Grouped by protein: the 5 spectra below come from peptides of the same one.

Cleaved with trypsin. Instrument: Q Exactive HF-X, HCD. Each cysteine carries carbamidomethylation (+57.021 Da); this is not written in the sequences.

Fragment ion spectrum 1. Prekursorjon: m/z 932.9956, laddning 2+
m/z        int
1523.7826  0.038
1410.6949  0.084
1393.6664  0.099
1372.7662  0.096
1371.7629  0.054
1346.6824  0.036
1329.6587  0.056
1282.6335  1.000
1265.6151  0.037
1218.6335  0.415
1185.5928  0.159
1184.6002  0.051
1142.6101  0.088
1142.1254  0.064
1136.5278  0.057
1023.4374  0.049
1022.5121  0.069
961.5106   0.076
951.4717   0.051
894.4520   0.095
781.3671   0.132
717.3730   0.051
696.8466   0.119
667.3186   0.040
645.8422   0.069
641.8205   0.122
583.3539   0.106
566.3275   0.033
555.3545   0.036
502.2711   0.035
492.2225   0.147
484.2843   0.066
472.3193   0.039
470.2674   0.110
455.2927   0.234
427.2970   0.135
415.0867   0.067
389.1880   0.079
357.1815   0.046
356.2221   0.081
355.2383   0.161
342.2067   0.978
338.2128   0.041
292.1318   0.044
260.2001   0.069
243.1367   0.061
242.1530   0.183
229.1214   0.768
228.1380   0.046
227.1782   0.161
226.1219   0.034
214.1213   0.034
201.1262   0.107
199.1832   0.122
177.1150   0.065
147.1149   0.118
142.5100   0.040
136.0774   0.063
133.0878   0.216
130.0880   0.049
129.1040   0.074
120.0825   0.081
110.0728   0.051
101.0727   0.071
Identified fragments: {"101.0727": "imm Q", "129.1040": "y1-H2O+", "130.0880": "y1-NH3+", "136.0774": "imm Y", "147.1149": "y1+", "199.1832": "internal LL-CO", "201.1262": "a2+", "226.1219": "internal QP", "227.1782": "internal LL", "228.1380": "internal IN", "229.1214": "b2+", "242.1530": "internal LQ", "243.1367": "internal EL", "260.2001": "y2+", "292.1318": "internal YQ", "338.2128": "internal ELL-H2O", "342.2067": "b3+", "355.2383": "internal LLQ", "356.2221": "internal ELL", "389.1880": "internal QPY", "427.2970": "a4+", "455.2927": "b4+", "484.2843": "internal ELLQ", "502.2711": "y4-H2O+", "555.3545": "a5+", "566.3275": "b5-NH3+", "583.3539": "b5+", "641.8205": "y10++", "667.3186": "y5+", "696.8466": "y11-H2O++", "717.3730": "y6-CH4SO+", "781.3671": "y6+", "894.4520": "y7+", "1022.5121": "y8+", "1218.6335": "y10-CH4SO+", "1265.6151": "y10-NH3+", "1282.6335": "y10+", "1393.6664": "y11-NH3+", "1410.6949": "y11+", "1523.7826": "y12+"}
Matches:
#1 VELLQPYQINM(+15.99)EMIK: 0.85
#2 VELLQPYQINMEM(+15.99)IK: 0.15

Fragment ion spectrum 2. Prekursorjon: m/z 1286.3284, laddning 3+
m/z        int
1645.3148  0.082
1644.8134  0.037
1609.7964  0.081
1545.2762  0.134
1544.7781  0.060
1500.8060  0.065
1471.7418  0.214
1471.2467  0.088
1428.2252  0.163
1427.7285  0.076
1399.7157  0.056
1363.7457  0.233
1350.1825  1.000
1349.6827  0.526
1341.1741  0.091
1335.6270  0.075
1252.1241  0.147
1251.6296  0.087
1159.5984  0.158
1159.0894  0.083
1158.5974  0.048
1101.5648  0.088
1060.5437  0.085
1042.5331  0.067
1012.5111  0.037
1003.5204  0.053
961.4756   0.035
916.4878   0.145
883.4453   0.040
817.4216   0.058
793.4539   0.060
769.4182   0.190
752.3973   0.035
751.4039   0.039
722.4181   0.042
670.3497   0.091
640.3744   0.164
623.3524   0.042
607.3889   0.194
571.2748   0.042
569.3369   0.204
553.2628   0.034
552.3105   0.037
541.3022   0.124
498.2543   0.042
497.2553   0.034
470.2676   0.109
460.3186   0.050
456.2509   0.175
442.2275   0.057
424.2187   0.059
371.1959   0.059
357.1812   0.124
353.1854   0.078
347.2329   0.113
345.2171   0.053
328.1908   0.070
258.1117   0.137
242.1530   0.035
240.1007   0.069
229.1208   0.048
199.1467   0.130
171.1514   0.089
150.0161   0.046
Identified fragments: {"171.1514": "a2+", "199.1467": "b2+", "229.1208": "internal VE", "240.1007": "internal EQ-H2O", "242.1530": "internal QL", "258.1117": "internal EQ", "328.1908": "b3+", "347.2329": "y3+", "353.1854": "internal EQL-H2O", "357.1812": "internal VEQ", "371.1959": "internal EQL", "456.2509": "b4+", "460.3186": "y4+", "470.2676": "internal VEQL", "497.2553": "internal PVWN", "552.3105": "b5-NH3+", "569.3369": "b5+", "607.3889": "y5+", "623.3524": "b6-NH3+", "640.3744": "b6+", "722.4181": "y6+", "751.4039": "b7-H2O+", "752.3973": "b7-NH3+", "769.4182": "b7+", "793.4539": "y7+", "916.4878": "b8+", "1003.5204": "b9+", "1042.5331": "b10-H2O+", "1060.5437": "b10+", "1101.5648": "y19++", "1251.6296": "y21++", "1252.1241": "y21++ 13C", "1341.1741": "y23-NH3++", "1349.6827": "y23++", "1350.1825": "y23++ 13C", "1363.7457": "y12+", "1427.7285": "y25++", "1428.2252": "y25++ 13C", "1471.2467": "y26++", "1471.7418": "y26++ 13C", "1500.8060": "y13+", "1544.7781": "y27++", "1545.2762": "y27++ 13C", "1644.8134": "y29++", "1645.3148": "y29++ 13C"}
Matches:
#1 VVEQLAEFSGVPVWNGLTDEWHPTQMIADFLTVK: 0.99

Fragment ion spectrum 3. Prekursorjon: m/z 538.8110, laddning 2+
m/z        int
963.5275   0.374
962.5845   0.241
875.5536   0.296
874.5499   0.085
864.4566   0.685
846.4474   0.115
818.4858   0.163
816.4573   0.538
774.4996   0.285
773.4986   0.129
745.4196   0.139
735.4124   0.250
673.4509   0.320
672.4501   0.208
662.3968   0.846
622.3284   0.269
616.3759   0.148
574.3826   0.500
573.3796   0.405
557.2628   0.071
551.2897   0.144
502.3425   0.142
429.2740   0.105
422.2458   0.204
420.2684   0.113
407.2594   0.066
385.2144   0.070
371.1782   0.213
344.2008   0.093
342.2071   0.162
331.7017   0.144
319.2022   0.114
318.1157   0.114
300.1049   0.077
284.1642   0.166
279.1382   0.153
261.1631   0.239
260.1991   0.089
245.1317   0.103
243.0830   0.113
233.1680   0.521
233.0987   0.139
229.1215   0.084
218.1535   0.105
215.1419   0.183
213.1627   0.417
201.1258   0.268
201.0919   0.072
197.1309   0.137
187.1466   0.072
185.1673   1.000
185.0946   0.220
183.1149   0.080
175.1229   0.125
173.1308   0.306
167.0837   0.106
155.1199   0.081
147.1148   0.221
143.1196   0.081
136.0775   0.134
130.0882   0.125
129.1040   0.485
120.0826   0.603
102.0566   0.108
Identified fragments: {"102.0566": "imm E", "120.0826": "imm F", "129.1040": "y1-H2O+", "130.0882": "y1-NH3+", "147.1148": "y1+", "185.1673": "a2+", "201.1258": "y2-NH3+", "213.1627": "b2+", "218.1535": "y2+", "342.2071": "b3+", "422.2458": "y4+", "551.2897": "y5+", "622.3284": "y6+", "735.4124": "y7+", "846.4474": "y8-H2O+", "864.4566": "y8+", "963.5275": "y9+"}
Matches:
#1 IVELAEGFAK: 0.99

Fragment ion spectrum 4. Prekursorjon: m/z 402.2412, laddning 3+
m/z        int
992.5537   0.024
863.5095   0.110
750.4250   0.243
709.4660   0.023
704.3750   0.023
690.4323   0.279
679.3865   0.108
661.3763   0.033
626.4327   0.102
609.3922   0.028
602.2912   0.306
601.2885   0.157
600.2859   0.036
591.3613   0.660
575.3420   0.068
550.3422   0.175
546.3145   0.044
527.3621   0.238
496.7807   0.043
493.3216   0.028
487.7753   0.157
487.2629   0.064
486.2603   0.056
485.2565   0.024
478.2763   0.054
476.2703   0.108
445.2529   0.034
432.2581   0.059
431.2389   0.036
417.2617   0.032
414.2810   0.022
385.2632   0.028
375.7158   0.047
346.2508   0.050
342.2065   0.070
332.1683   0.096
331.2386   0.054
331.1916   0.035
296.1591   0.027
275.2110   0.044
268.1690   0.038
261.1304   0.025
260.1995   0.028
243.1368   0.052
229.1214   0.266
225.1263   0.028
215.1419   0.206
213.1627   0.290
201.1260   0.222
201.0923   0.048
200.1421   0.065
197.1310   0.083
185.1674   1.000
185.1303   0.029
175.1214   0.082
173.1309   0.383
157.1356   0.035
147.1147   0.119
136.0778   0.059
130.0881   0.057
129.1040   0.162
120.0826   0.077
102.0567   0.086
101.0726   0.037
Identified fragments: {"102.0567": "imm E", "120.0826": "imm F", "129.1040": "y1-H2O+", "130.0881": "y1-NH3+", "147.1147": "y1+", "185.1674": "a2+", "213.1627": "b2+", "275.2110": "y2+", "331.1916": "y6-H2O++", "342.2065": "b3+", "346.2508": "y3+", "375.7158": "y7++", "432.2581": "y8++", "487.7753": "y9-H2O++", "493.3216": "y4+", "496.7807": "y9++", "546.3145": "y10++", "550.3422": "y5+", "661.3763": "y6-H2O+", "679.3865": "y6+", "750.4250": "y7+", "863.5095": "y8+", "992.5537": "y9+"}
Matches:
#1 IVELAEGFAKK: 0.99
Probably co-isolated: IVLM(+15.99)AIK (2+), giving y2+ 260.1995, y3+ 331.2386, y4+ 478.2763, y5+ 591.3613, y6+ 690.4323

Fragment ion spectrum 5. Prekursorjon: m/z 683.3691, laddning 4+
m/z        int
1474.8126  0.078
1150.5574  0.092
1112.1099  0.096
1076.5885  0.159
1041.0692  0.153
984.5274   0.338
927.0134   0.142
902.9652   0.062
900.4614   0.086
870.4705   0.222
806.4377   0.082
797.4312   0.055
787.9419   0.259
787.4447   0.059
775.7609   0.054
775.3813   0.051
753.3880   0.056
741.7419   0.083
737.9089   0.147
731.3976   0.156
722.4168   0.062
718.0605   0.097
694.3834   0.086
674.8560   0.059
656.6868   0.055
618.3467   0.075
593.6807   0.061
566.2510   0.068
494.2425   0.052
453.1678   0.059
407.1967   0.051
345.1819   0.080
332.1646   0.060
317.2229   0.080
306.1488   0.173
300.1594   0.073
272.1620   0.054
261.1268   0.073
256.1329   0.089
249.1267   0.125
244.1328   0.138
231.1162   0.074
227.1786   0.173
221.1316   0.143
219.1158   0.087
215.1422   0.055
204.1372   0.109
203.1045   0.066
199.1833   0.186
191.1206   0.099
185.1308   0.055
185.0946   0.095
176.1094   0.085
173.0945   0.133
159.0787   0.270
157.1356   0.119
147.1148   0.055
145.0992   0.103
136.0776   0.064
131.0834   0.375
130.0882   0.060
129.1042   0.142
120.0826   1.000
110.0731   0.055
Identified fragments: {"110.0731": "imm H", "120.0826": "imm F", "129.1042": "y1-H2O+", "130.0882": "y1-NH3+", "131.0834": "a2+", "136.0776": "imm Y", "145.0992": "internal TA-CO", "147.1148": "y1+", "157.1356": "internal AI-CO", "159.0787": "b2+", "173.0945": "internal TA", "185.0946": "internal TT-H2O", "185.1308": "internal AI", "191.1206": "internal AF-CO", "203.1045": "internal TT", "204.1372": "y2+", "219.1158": "internal AF", "221.1316": "internal FT-CO", "231.1162": "internal FT-H2O", "244.1328": "internal TAA", "249.1267": "internal FT", "300.1594": "internal AID", "306.1488": "b3+", "317.2229": "y3+", "345.1819": "internal TTAA", "407.1967": "b4+", "618.3467": "y17+++", "656.6868": "y18+++", "694.3834": "y19+++", "718.0605": "y20+++", "737.9089": "y13++", "741.7419": "y21+++", "787.4447": "y7+", "797.4312": "y14-H2O++", "806.4377": "y14++", "870.4705": "y16++", "927.0134": "y17++", "984.5274": "y18++", "1041.0692": "y19++", "1076.5885": "y20++", "1112.1099": "y21++", "1474.8126": "y13+"}
Matches:
#1 SAFTTAAIDLGAHPEYLGKNDIQLGK: 0.99

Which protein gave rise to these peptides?
Ornithine carbamoyltransferase (argF, A0AAW9K323, Carnobacterium maltaromaticum).

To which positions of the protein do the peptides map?
SAFTTAAIDLGAHPEYLGKNDIQLGK (63-88), VVEQLAEFSGVPVWNGLTDEWHPTQMIADFLTVK (115-148), IVELAEGFAK (198-207), IVELAEGFAKK (198-208), VELLQPYQINMEMIK (247-261).

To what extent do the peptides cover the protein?
86 of 338 residues (25%).